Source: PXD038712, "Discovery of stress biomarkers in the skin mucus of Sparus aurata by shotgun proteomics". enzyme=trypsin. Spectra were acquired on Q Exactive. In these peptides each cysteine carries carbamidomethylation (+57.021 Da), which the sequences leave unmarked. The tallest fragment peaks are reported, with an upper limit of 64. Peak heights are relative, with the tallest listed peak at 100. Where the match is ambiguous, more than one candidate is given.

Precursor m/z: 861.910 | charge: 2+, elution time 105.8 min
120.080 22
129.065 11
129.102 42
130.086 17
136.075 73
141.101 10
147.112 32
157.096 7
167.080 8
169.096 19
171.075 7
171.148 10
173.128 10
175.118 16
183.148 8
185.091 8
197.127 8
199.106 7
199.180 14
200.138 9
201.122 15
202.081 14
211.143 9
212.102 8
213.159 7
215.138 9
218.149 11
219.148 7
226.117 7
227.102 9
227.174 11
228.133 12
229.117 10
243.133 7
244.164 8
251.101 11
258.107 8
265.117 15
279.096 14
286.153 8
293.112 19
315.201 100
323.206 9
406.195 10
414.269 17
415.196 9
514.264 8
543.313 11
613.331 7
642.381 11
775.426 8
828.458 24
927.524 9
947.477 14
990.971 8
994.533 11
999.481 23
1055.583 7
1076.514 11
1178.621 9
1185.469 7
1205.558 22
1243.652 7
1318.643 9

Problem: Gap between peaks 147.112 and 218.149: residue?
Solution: Taking the difference yields 71.037, in agreement with alanine (A), residue mass 71.037.

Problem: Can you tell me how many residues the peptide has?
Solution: The peptide has 15 residues.

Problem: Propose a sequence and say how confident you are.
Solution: YDNSGMQVWVEVPAK
Match probability: 99%

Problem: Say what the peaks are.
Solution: y1 = 147.11; y2 = 218.15; y3 = 315.20; y4 = 414.27; y5 = 543.31; y6 = 642.38; y7 = 828.46; y8 = 927.52; y9 = 1055.58; y11 = 1243.65; b2 = 279.10; y1-H2O = 129.10; y1-NH3 = 130.09; y2-H2O = 200.14; y2-NH3 = 201.12; a2 = 251.10; int PA-CO = 141.10; int PA = 169.10; int VP = 197.13; int NS = 202.08; int QV = 228.13; int VE = 229.12; int VW = 286.15; int WVE = 415.20; int VWVE = 514.26; imm. Y = 136.08